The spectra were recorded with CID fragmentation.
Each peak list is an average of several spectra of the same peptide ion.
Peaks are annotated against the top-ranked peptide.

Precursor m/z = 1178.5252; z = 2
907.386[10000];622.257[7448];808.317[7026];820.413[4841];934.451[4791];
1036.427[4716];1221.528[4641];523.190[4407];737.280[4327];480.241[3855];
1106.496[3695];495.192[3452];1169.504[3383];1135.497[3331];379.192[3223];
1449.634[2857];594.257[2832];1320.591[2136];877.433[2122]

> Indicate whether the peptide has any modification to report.
Affirmative: carbamidomethylation on C2.

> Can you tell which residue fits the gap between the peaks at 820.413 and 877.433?
The gap comes to 57.020. The residue that fits is glycine (G), residue mass 57.021.

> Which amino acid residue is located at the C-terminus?
K, lysine.

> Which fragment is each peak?
- y3, 379.192
- y4, 480.241
- y8, 820.413
- y9, 877.433
- y10, 934.451
- y12, 1106.496
- y13, 1221.528
- y14, 1320.591
- y15, 1449.634
- b5, 523.190
- b6, 622.257
- b7, 737.280
- b8, 808.317
- b9, 907.386
- b10, 1036.427
- b11, 1135.497
- a5, 495.192
- a6, 594.257
- precursor-H2O 2+, 1169.504

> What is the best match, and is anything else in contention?
AC[Carbamidomethyl]AGYVDAVEVDGDGGPGSVTTMK
P(correct): 99%

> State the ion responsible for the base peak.
The identity of the m/z 907.386 peak is b9: the first 9 residues (ACAGYVDAV), charge 1+.

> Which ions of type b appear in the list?
b5, b6, b7, b8, b9, b10 and b11.

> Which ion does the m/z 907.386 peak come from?
m/z 907.386 = b9; the first 9 residues (ACAGYVDAV), charge 1+.